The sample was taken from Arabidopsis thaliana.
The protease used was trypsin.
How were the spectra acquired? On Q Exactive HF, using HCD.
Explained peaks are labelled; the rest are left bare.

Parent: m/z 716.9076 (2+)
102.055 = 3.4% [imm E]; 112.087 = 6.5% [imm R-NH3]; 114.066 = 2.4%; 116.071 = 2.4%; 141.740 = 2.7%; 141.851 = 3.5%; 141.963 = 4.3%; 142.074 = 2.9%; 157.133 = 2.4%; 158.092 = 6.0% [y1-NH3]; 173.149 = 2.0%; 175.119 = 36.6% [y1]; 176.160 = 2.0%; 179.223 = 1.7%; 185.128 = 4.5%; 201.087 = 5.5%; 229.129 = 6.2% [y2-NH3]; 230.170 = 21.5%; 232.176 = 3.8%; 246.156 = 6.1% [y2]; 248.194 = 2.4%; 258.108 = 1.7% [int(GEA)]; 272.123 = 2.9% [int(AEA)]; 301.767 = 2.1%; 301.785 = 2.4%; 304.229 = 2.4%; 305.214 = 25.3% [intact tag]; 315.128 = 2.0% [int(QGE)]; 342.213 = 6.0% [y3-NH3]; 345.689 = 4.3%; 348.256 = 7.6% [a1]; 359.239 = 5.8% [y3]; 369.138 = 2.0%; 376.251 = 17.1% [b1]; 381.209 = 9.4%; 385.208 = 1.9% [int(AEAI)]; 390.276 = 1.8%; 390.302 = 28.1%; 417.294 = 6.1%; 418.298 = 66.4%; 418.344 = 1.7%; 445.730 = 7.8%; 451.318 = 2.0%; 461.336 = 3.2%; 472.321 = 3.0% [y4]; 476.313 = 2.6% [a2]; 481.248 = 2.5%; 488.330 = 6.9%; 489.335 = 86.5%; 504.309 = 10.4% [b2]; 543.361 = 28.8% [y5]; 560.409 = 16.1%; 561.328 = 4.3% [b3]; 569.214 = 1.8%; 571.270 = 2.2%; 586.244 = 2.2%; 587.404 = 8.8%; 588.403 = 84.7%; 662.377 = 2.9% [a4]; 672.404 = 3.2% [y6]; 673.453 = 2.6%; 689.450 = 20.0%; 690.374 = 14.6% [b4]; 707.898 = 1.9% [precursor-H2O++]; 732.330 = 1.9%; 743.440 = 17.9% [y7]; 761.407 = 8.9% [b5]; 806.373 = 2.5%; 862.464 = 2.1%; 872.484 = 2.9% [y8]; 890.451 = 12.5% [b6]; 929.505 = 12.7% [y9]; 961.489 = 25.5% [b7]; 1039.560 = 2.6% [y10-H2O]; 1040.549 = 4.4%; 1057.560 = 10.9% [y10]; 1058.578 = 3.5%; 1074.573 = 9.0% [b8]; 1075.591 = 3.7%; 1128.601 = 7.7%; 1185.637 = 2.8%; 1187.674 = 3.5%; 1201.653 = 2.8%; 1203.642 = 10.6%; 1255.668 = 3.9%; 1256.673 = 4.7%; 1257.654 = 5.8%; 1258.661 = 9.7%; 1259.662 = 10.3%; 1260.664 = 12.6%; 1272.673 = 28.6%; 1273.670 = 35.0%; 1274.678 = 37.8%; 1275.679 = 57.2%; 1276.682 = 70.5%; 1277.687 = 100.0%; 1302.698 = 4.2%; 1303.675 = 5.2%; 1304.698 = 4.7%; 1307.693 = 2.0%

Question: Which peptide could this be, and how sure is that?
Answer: (+304.21)-AQGEAEAILAR, almost certain

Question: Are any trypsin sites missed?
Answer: None present.

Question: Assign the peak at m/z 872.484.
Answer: The ion at m/z 872.484 is y8, corresponding to the last 8 residues (EAEAILAR), charge 1+.

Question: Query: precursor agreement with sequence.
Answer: That is an error of 0.0 ppm, since the calculated m/z is 716.9076.

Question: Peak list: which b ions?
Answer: b1, b2, b3, b4, b5, b6, b7 and b8.